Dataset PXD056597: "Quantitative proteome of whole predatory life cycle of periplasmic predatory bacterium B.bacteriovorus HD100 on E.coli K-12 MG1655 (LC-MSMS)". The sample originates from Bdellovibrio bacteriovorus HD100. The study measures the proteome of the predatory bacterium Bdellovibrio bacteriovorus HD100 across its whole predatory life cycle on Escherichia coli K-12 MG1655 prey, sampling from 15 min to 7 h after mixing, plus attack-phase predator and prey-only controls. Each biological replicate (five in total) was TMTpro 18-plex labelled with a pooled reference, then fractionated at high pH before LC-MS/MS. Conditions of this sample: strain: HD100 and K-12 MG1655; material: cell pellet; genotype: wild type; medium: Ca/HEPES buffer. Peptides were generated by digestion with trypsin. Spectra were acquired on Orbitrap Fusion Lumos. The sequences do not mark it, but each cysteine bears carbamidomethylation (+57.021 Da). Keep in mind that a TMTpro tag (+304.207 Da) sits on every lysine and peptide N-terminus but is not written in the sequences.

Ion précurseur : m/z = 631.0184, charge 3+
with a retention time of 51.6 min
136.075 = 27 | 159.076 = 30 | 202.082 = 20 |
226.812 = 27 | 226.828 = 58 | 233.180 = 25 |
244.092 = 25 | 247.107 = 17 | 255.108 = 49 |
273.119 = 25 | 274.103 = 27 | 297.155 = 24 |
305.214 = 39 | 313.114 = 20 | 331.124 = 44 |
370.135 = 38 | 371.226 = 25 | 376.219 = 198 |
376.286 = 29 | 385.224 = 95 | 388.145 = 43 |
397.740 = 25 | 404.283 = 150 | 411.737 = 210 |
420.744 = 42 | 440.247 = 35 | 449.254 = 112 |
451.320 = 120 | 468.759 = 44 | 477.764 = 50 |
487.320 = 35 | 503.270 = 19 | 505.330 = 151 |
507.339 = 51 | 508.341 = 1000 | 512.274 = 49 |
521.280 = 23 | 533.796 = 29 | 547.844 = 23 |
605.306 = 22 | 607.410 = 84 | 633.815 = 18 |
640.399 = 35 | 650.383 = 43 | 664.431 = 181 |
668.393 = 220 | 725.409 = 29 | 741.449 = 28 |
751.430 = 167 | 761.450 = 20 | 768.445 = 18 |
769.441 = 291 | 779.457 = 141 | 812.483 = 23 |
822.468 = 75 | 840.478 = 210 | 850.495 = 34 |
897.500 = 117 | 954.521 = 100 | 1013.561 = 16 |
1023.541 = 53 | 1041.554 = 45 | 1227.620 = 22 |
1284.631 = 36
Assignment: VTYTAGGSADGVGK - 0.99
Precursor mass error: -0.5 ppm
Explained intensity: 72%
Backbone bonds with an ion: 13 of 13
Taxon: Bdellovibrio bacteriovorus
Assignments: 451.320 (y1 +K), 508.341 (y2 +G), 607.410 (y3 +V), 664.431 (y4 +G), 779.457 (y5 +D), 850.495 (y6 +A), 404.283 (b1 +V), 505.330 (b2 +T), 668.393 (b3 +Y), 769.441 (b4 +T), 840.478 (b5 +A), 897.500 (b6 +G), 954.521 (b7 +G), 1041.554 (b8 +S), 1227.620 (b10 +AD), 1284.631 (b11 +G), 761.450 (y5-H2O), 487.320 (b2-H2O), 650.383 (b3-H2O), 751.430 (b4-H2O), 822.468 (b5-H2O), 1023.541 (b8-H2O), 376.286 (a1), 640.399 (a3), 741.449 (a4), 812.483 (a5), 1013.561 (a8), 159.076 (int SA), 202.082 (int GGS), 244.092 (int ADG), 273.119 (int AGGS), 274.103 (int SAD), 331.124 (int GSAD), 136.075 (imm. Y), 305.214 (tag ion)